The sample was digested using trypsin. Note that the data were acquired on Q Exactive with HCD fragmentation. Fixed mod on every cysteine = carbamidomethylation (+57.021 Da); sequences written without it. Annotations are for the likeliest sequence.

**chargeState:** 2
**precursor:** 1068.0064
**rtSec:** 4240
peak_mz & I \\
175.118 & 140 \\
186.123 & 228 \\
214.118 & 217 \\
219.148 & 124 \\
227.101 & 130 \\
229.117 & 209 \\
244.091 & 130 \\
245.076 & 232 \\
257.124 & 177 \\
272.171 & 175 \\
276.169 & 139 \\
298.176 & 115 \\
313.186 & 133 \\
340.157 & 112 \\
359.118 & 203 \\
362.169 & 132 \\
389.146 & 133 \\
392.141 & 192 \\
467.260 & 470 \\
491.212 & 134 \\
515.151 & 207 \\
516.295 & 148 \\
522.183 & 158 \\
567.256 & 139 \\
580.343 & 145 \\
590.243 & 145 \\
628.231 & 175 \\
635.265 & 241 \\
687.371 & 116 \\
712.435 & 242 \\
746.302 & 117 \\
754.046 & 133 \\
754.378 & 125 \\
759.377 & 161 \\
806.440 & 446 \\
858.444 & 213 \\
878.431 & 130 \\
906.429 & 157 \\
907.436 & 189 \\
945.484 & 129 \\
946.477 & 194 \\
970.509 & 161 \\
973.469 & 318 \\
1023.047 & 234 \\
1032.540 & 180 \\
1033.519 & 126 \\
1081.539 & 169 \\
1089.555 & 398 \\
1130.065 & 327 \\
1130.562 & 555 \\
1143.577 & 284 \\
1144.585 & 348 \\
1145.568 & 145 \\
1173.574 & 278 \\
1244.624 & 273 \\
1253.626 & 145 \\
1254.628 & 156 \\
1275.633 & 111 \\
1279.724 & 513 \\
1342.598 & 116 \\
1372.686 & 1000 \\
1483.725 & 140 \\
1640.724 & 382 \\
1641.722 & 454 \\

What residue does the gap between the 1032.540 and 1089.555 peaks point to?
gap=57.015; residue=glycine (G); residue mass=57.021

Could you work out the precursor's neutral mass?
First m/z − 1.00728, then × 2: 2133.998 Da.

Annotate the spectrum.
257.12 is y2, 467.26 is y4, 580.34 is y5, 806.44 is y7, 1032.54 is y9, 1089.56 is y10, 1275.63 is y11, 1372.69 is y12, 229.12 is b2, 635.27 is b5, 1483.73 is y13-NH3, 746.30 is b6-NH3, 359.12 is internal DEN, 522.18 is internal DENY, 567.26 is internal PWGPE

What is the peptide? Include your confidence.
LDENYQPWGPEPELPLHT
Chance of being right: 0.99

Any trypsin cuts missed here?
Zero.

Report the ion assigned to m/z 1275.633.
What appears at m/z 1275.633 is y11, namely the last 11 residues (WGPEPELPLHT), charge 1+.